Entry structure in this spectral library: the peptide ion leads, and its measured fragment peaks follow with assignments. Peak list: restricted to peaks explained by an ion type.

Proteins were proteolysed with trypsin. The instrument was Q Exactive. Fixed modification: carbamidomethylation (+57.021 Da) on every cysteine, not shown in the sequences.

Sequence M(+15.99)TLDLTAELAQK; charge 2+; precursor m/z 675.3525
101.071 19 imm(Q)
129.102 54 y(1)-H2O
130.086 25 y(1)-NH3
147.112 50 y(1)
173.091 18 internal TA
185.092 27 b(2)-CH4SO
187.144 19 internal TL-CO
197.128 33 internal TL-H2O
201.123 23 internal LD-CO
215.138 14 internal TL
221.094 43 a(2)
229.117 12 internal LD
231.079 17 b(2)-H2O
249.089 100 b(2)
257.160 29 y(2)-H2O
258.144 47 y(2)-NH3
275.171 24 y(2)
298.176 32 b(3)-CH4SO
302.134 14 internal TAE
312.154 32 internal TLD-H2O
314.170 20 internal AEL
330.165 20 internal TLD
344.162 13 b(3)-H2O
346.207 60 y(3)
362.173 25 b(3)
415.215 14 internal LTAE
459.293 36 y(4)
477.199 33 b(4)
486.254 9 y(9)-NH3 2+
588.331 25 y(5)
659.372 39 y(6)
760.418 50 y(7)
873.508 22 y(8)
988.525 31 y(9)
1101.609 10 y(10)
Confidence in the match: 0.99

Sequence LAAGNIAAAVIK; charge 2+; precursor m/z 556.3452
101.070 4 internal AG-CO
115.087 12 internal AA-CO
129.066 4 internal AG
129.102 17 y(1)-H2O
130.086 15 y(1)-NH3
143.081 11 internal AA
147.112 22 y(1)
157.133 100 a(2)
172.070 10 internal GN
185.128 89 b(2)
200.138 9 internal NI-CO
214.118 16 internal AAA
228.134 4 internal NI
242.149 10 internal AAV
243.108 25 internal AGN
256.165 8 b(3)
260.196 28 y(2)
285.157 4 internal GNI
285.192 8 a(4)
313.186 29 b(4)
314.145 9 internal AAGN
327.201 15 internal IAAA
356.191 9 internal AGNI
359.264 13 y(3)
370.208 3 internal NIAA
399.232 3 a(5)
410.202 22 b(5)-NH3
427.229 14 b(5)
430.302 12 y(4)
501.339 20 y(5)
572.375 57 y(6)
685.462 14 y(7)
799.505 4 y(8)
856.520 16 y(9)
927.557 32 y(10)
998.593 12 y(11)
Confidence in the match: 0.99

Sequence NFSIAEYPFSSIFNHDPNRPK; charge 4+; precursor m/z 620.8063
173.129 12 internal SI-CO
185.129 3 internal IA
201.087 7 internal AE
201.124 7 internal SI
207.113 3 internal FS-CO
217.098 5 internal FS-H2O
217.134 12 internal PF-CO
234.124 17 a(2)
235.108 4 internal FS
245.129 5 internal PF
253.094 3 internal HD
262.119 12 b(2)
331.141 11 b(3)-H2O
332.162 4 internal PFS
349.151 3 b(3)
368.205 5 internal PNR
444.225 4 b(4)-H2O
514.205 4 internal FNHD
552.616 6 y(14) 3+
594.337 8 y(5)-NH3
611.363 100 y(5)
644.306 3 b(6)-H2O
645.292 3 b(6)-NH3
662.316 4 b(6)
726.390 15 y(6)
808.356 3 b(7)-NH3
863.447 12 y(7)
909.946 4 y(15) 2+
977.491 14 y(8)
1107.532 5 y(9)-NH3
1124.564 28 y(9)
1324.675 13 y(11)
1394.681 11 y(12)-NH3
1411.705 41 y(12)
1541.753 7 y(13)-NH3
1558.776 33 y(13)
1637.811 7 y(14)-H2O
1655.829 44 y(14)
Confidence in the match: 0.99